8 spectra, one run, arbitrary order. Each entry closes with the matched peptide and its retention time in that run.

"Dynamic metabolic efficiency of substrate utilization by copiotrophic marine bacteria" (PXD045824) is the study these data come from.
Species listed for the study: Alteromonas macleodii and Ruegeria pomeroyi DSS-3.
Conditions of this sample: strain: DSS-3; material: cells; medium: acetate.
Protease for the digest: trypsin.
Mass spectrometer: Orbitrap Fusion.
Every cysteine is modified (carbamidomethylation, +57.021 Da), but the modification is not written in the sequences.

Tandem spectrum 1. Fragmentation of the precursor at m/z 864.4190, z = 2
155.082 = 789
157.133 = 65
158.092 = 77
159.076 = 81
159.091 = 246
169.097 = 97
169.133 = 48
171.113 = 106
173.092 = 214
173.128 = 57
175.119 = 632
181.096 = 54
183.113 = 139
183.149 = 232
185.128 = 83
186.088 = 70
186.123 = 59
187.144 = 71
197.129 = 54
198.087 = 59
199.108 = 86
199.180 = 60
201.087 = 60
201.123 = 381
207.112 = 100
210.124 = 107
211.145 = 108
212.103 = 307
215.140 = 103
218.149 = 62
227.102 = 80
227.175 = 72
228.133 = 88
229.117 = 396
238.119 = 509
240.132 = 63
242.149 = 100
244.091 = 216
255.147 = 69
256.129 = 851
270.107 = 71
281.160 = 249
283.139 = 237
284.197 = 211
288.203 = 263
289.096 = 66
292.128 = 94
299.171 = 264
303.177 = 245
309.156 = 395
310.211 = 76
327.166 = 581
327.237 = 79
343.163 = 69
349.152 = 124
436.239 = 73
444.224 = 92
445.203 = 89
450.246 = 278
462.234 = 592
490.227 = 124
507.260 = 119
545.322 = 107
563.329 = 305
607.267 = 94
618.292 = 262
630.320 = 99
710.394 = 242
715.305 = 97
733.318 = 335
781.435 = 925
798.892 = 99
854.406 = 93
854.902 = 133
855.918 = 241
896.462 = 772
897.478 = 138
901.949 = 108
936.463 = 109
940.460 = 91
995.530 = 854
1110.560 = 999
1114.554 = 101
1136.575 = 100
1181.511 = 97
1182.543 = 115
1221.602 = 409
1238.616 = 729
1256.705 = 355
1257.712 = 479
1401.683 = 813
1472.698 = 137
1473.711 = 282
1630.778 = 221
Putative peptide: PGTAYQDVDAFLFGAR
Match probability: 99%
Peak identities: 155.082 is b2 | 158.092 is y1-NH3 | 159.076 is internal GT | 173.092 is internal TA | 175.119 is y1 | 228.133 is a3 | 238.119 is b3-H2O | 244.091 is internal QD | 256.129 is b3 | 292.128 is internal YQ | 299.171 is a4 | 303.177 is y3 | 309.156 is b4-H2O | 327.166 is b4 | 343.163 is internal QDV | 450.246 is y4 | 462.234 is a5 | 490.227 is b5 | 563.329 is y5 | 618.292 is b6 | 710.394 is y6 | 715.305 is b7-H2O | 733.318 is b7 | 781.435 is y7 | 855.918 is precursor-NH3²⁺ | 896.462 is y8 | 995.530 is y9 | 1110.560 is y10 | 1221.602 is y11-NH3 | 1238.616 is y11 | 1401.683 is y12 | 1472.698 is y13 | 1630.778 is y15
tR = 128.3 min

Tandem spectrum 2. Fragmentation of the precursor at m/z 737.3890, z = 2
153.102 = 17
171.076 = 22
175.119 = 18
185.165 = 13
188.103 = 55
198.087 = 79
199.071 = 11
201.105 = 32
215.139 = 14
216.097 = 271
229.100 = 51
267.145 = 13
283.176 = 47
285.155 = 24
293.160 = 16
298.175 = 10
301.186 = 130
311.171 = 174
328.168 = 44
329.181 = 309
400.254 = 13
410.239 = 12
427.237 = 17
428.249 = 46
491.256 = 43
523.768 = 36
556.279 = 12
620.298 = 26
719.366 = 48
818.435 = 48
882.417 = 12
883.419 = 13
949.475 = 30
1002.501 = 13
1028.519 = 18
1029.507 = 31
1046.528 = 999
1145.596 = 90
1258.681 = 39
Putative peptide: NTLVPMVVEQTSR
Match probability: 99%
Peak identities: 175.119 is y1 | 188.103 is a2 | 198.087 is b2-H2O | 199.071 is b2-NH3 | 201.105 is internal PM-CO | 215.139 is internal TL | 216.097 is b2 | 229.100 is internal PM | 301.186 is a3 | 311.171 is b3-H2O | 328.168 is internal VPM | 329.181 is b3 | 400.254 is a4 | 410.239 is b4-H2O | 427.237 is internal VPMV | 428.249 is b4 | 491.256 is y4 | 523.768 is y9²⁺ | 556.279 is internal PMVVE | 620.298 is y5 | 719.366 is y6 | 818.435 is y7 | 949.475 is y8 | 1028.519 is y9-H2O | 1029.507 is y9-NH3 | 1046.528 is y9 | 1145.596 is y10 | 1258.681 is y11
tR = 87.3 min

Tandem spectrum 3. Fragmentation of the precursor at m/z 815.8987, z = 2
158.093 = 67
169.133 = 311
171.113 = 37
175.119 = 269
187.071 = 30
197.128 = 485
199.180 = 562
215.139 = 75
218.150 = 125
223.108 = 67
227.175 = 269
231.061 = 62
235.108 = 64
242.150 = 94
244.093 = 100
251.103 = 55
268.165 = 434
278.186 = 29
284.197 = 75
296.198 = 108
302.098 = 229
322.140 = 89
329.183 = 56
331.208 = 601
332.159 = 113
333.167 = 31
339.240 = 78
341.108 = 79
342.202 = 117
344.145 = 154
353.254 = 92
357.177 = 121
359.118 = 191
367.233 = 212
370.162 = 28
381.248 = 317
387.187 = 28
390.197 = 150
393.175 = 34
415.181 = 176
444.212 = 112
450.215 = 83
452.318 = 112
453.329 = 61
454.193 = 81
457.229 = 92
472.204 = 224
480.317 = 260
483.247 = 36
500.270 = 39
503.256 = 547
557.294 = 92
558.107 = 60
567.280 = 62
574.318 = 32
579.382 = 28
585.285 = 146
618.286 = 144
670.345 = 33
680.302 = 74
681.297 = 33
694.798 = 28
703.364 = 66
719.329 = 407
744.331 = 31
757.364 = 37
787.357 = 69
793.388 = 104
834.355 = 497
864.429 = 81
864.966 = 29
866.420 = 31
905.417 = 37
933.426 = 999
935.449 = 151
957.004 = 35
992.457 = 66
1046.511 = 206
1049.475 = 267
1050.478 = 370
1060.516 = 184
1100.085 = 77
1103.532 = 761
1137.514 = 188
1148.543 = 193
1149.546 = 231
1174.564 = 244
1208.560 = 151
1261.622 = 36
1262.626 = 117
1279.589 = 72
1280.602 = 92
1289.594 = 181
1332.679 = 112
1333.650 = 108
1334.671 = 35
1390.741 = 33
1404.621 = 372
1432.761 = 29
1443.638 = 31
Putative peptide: LLDDAGIVDTN(+0.98)GDGVR
Match probability: 99%
Peak identities: 158.093 is y1-NH3 | 171.113 is internal GI | 175.119 is y1 | 187.071 is internal DA | 199.180 is a2 | 227.175 is b2 | 231.061 is internal DD | 242.150 is internal AGI | 244.093 is internal DAG | 302.098 is internal DDA | 331.208 is y3 | 342.202 is b3 | 344.145 is internal LDD | 357.177 is internal DAGI | 359.118 is internal DDAG | 415.181 is internal LDDA | 457.229 is b4 | 503.256 is y5 | 557.294 is a6 | 567.280 is b6-H2O | 585.285 is b6 | 618.286 is y6 | 719.329 is y7 | 834.355 is y8 | 933.426 is y9 | 1046.511 is y10 | 1103.532 is y11 | 1174.564 is y12 | 1289.594 is y13 | 1404.621 is y14
tR = 82.7 min

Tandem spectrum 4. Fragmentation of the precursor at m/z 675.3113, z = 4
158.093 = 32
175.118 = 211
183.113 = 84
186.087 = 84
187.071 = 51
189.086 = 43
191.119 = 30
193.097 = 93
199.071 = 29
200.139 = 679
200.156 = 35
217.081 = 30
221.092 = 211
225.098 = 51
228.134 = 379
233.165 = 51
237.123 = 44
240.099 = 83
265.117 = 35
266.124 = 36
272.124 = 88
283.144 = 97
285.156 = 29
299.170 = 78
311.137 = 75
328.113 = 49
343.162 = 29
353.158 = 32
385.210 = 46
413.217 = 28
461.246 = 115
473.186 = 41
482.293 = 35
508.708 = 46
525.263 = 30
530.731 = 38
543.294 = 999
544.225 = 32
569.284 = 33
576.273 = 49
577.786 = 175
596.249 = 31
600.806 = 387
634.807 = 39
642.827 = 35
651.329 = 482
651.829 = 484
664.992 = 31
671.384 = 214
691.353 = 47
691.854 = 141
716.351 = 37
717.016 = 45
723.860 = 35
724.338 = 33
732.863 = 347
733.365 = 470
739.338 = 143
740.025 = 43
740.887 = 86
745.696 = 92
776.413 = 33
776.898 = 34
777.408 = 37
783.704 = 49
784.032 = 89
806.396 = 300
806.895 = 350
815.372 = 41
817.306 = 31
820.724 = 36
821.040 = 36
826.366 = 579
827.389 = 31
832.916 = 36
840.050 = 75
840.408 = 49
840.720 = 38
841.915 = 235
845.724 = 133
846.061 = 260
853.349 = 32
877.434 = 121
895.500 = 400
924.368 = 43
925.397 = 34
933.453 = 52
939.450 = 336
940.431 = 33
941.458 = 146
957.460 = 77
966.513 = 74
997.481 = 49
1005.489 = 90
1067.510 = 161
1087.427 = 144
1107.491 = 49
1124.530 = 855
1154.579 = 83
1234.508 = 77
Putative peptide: YGEN(+0.98)SHQQAAFYTDGSNRPGVATAR
Match probability: 90%
Peak identities: 158.093 is y1-NH3 | 175.118 is y1 | 193.097 is a2 | 221.092 is b2 | 228.134 is internal GVA | 353.158 is internal SHQ | 473.186 is b8²⁺ | 508.708 is b9²⁺ | 543.294 is y11²⁺ | 544.225 is b10²⁺ | 600.806 is y12²⁺ | 651.329 is y13²⁺ | 651.829 is y13²⁺ M+1 | 671.384 is y7 | 716.351 is y20³⁺ | 723.860 is y14-H2O²⁺ | 732.863 is y14²⁺ | 733.365 is y14²⁺ M+1 | 783.704 is y22³⁺ | 784.032 is y22³⁺ M+1 | 806.396 is y15²⁺ | 806.895 is y15²⁺ M+1 | 817.306 is b7 | 832.916 is y16-H2O²⁺ | 841.915 is y16²⁺ | 845.724 is y24³⁺ | 846.061 is y24³⁺ M+1 | 877.434 is y17²⁺ | 941.458 is y18²⁺ | 1005.489 is y19²⁺ | 1234.508 is b11
tR = 64.0 min

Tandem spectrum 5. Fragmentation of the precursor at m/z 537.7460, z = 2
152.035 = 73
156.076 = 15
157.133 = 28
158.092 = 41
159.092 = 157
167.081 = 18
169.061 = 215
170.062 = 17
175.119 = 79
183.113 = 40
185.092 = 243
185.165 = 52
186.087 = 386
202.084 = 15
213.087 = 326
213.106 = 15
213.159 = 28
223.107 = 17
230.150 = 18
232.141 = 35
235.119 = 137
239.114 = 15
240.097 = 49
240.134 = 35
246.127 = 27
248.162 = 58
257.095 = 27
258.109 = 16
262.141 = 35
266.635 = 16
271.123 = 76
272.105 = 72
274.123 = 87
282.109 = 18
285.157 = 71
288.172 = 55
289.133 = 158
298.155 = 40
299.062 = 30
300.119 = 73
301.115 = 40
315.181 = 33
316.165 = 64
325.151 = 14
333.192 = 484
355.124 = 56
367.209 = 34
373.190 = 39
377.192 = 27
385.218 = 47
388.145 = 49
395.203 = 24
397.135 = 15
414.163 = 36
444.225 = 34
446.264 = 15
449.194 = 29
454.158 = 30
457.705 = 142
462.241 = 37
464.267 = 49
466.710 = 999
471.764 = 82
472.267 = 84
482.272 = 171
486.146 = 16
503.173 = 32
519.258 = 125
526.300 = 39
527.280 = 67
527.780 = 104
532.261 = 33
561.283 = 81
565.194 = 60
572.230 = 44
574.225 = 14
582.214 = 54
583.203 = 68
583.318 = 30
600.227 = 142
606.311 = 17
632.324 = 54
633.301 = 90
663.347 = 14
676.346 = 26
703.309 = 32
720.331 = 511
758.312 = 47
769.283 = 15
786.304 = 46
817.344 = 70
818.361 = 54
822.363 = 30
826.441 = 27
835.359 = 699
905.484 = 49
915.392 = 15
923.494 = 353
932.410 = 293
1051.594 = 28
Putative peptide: AAPDSNGEWK
Match probability: 99%
Peak identities: 159.092 is Imm-W | 185.092 is internal PD-CO | 202.084 is internal SN | 213.087 is internal PD | 240.134 is b3 | 282.109 is internal PDS-H2O | 300.119 is internal PDS | 301.115 is internal NGE | 315.181 is y2-H2O | 316.165 is y2-NH3 | 333.192 is y2 | 388.145 is internal SNGE | 414.163 is internal PDSN | 444.225 is y3-H2O | 457.705 is y8-H2O²⁺ | 466.710 is y8²⁺ | 519.258 is y4 | 600.227 is internal PDSNGE | 633.301 is y5 | 703.309 is y6-NH3 | 720.331 is y6 | 817.344 is y7-H2O | 835.359 is y7 | 915.392 is y8-NH3 | 932.410 is y8
tR = 43.2 min

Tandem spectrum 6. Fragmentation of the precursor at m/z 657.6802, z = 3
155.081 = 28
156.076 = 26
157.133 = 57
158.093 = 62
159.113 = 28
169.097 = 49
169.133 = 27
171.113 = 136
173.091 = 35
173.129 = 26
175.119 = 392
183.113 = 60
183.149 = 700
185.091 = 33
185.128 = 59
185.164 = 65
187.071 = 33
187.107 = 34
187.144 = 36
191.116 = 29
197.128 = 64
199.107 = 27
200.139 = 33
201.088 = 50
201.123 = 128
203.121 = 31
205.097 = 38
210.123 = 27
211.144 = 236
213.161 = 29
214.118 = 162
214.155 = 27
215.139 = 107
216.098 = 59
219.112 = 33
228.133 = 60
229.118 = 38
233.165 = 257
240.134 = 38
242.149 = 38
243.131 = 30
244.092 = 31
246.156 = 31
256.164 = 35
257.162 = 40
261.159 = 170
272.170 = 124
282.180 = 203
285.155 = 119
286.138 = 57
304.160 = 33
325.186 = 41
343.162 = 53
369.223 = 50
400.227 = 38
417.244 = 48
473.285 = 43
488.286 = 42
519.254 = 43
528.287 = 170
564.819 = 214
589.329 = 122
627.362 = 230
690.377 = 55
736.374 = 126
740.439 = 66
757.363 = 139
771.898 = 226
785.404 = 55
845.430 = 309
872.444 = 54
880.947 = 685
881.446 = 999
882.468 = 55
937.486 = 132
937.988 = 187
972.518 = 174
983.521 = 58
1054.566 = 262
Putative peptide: PIAFANNDRPGIMTAGAVR
Match probability: 99%
Peak identities: 155.081 is internal PG | 157.133 is internal IA-CO | 158.093 is y1-NH3 | 171.113 is internal GI | 173.091 is internal TA | 175.119 is y1 | 183.149 is a2 | 185.128 is internal IA | 191.116 is internal AF-CO | 211.144 is b2 | 219.112 is internal AF | 228.133 is internal GAV | 257.162 is y2-NH3 | 282.180 is b3 | 473.285 is y5 | 564.819 is y11²⁺ | 736.374 is y14²⁺ | 771.898 is y15²⁺ | 785.404 is b15²⁺ | 845.430 is y16²⁺ | 872.444 is y17-NH3²⁺ | 880.947 is y17²⁺ | 881.446 is y17²⁺ M+1 | 937.486 is y18²⁺ | 937.988 is y18²⁺ M+1 | 972.518 is y10
tR = 83.4 min

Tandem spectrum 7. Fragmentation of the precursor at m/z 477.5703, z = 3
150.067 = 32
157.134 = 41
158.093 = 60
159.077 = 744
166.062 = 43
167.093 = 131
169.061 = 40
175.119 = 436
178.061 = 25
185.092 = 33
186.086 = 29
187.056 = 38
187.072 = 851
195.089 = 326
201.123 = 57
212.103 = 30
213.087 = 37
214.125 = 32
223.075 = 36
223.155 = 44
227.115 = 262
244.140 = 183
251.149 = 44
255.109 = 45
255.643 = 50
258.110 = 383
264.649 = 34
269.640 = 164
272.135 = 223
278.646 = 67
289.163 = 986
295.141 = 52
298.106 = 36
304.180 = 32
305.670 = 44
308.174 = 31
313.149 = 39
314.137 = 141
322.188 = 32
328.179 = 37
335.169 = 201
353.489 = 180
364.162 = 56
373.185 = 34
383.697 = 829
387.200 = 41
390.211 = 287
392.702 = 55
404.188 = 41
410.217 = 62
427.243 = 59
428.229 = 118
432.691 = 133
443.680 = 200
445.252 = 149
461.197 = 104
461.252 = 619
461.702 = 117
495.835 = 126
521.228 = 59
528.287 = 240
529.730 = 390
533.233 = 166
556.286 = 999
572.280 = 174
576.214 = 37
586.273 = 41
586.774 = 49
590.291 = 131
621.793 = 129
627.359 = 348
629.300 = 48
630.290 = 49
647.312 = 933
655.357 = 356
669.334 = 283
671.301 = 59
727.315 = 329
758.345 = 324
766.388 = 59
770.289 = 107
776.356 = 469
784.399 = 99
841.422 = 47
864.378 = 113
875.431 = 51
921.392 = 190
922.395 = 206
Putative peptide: SRPSQVEGEATNR
Match probability: 99%
Peak identities: 158.093 is y1-NH3 | 159.077 is internal EG-CO | 169.061 is internal EG-H2O | 175.119 is y1 | 185.092 is internal PS | 187.072 is internal EG | 227.115 is b2-NH3 | 244.140 is b2 | 258.110 is internal GEA | 269.640 is b5-H2O²⁺ | 272.135 is y2-NH3 | 278.646 is b5²⁺ | 289.163 is y2 | 295.141 is internal PSQ-H2O | 313.149 is internal PSQ | 328.179 is b6²⁺ | 373.185 is y3-NH3 | 383.697 is b7-H2O²⁺ | 390.211 is y3 | 392.702 is b7²⁺ | 410.217 is b4-H2O | 428.229 is b4 | 461.252 is y4 | 528.287 is a5 | 556.286 is b5 | 572.280 is y5-H2O | 590.291 is y5 | 627.359 is a6 | 629.300 is y6-H2O | 630.290 is y6-NH3 | 647.312 is y6 | 655.357 is b6 | 758.345 is y7-H2O | 766.388 is b7-H2O | 776.356 is y7 | 784.399 is b7 | 841.422 is b8 | 875.431 is y8
tR = 34.5 min

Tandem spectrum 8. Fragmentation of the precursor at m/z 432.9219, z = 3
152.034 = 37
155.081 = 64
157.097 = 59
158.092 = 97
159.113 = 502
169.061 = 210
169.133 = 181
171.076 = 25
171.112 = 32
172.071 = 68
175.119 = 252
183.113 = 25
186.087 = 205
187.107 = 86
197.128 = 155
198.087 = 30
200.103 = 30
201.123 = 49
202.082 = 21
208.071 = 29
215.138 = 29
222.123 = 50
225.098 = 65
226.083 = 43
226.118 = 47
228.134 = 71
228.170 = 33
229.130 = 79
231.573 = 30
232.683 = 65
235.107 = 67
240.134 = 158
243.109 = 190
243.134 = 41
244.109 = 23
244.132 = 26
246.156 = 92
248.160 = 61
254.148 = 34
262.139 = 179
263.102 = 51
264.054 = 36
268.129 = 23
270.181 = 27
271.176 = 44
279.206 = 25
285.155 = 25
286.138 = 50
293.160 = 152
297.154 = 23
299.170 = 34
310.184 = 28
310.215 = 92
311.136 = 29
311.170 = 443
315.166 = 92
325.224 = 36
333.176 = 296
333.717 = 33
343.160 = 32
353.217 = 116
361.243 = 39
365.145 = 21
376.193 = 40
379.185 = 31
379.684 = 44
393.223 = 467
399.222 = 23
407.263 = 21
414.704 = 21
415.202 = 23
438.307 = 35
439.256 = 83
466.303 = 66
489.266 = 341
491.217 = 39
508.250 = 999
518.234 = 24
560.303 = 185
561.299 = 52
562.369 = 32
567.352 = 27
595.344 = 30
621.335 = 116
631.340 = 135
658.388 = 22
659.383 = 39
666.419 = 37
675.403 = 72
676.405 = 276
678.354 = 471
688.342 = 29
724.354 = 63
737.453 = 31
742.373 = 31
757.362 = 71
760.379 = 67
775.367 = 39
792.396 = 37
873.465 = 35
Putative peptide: VKPVLEAAGVADK
Match probability: 99%
Peak identities: 228.170 is b2 | 262.139 is y2 | 315.166 is y3-H2O | 325.224 is b3 | 333.176 is y3 | 407.263 is b4-NH3 | 489.266 is y5 | 560.303 is y6 | 631.340 is y7 | 666.419 is b6 | 737.453 is b7 | 742.373 is y8-H2O | 760.379 is y8 | 873.465 is y9
tR = 59.3 min